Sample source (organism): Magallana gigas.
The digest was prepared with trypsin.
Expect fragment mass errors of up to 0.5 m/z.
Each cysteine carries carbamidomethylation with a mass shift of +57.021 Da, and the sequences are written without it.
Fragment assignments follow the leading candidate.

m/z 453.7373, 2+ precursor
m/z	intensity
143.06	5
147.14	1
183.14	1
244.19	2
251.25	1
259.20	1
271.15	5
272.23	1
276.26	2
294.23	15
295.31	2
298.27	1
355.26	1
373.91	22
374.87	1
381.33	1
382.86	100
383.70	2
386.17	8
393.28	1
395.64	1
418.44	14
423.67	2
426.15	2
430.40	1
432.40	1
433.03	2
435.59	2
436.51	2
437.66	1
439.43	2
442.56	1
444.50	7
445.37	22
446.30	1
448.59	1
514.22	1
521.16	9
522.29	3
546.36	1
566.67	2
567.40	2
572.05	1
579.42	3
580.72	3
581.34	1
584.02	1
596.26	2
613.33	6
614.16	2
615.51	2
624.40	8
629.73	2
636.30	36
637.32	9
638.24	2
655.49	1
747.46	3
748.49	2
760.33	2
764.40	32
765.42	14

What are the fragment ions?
{"y2": 294.23, "y5": 521.16, "y6": 636.30, "y7": 764.40, "y7^2": 382.86, "y8^2": 418.44, "b2": 143.06, "b3": 271.15, "b4": 386.17, "b7": 613.33, "b8": 760.33, "y2-H2O": 276.26, "y7-NH3": 747.46, "y7-H2O^2": 373.91, "y5 13C": 522.29, "b7 13C": 614.16, "y6 13C": 637.32, "y7-NH3 13C": 748.49, "y7 13C": 765.42}

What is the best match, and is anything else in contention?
{"AAQDAGVFK": 0.99}

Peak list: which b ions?
b2, b3, b4, b7 and b8.